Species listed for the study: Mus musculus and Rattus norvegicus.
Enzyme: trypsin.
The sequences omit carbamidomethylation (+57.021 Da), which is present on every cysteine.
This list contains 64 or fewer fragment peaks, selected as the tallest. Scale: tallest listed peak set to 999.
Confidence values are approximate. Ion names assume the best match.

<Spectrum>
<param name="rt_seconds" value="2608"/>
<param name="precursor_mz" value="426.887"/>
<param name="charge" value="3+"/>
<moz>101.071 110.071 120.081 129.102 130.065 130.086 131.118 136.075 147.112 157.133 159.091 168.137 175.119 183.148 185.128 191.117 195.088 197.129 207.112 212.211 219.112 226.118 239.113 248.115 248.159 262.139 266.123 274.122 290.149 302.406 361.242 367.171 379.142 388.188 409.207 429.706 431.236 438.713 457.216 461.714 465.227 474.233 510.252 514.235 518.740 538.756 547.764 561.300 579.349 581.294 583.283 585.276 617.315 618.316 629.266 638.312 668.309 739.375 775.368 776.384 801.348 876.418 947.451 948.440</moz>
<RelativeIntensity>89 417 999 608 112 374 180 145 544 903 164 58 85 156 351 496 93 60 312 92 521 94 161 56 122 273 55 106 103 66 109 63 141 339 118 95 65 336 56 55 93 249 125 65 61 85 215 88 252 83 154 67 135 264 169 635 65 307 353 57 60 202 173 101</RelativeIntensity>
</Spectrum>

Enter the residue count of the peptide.
Residue count: 12.

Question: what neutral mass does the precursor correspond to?
(m/z − 1.00728) × 3 = 1277.639 Da.

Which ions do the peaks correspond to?
mz,ion
147.112,y1
262.139,y2
409.207,y3
510.252,y4
581.294,y5
638.312,y6
775.368,y7
388.188,y7(2+)
876.418,y8
438.713,y8(2+)
947.451,y9
474.233,y9(2+)
547.764,y10(2+)
583.283,y11(2+)
185.128,b2
129.102,y1-H2O
130.086,y1-NH3
429.706,y8-H2O(2+)
465.227,y9-H2O(2+)
538.756,y10-H2O(2+)
157.133,a2
191.117,internal AF-CO
195.088,internal HG
219.112,internal AF
239.113,internal TH
266.123,internal HGA
290.149,internal AFA
367.171,internal ATHG
457.216,internal FATH
110.071,imm. H
120.081,imm. F
776.384,y7 isotope
948.440,y9 isotope

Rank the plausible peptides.
  LAFATHGATFDK, confident, 99%

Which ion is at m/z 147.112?
m/z 147.112 is due to y1, that is, the last residue (K), charge 1+.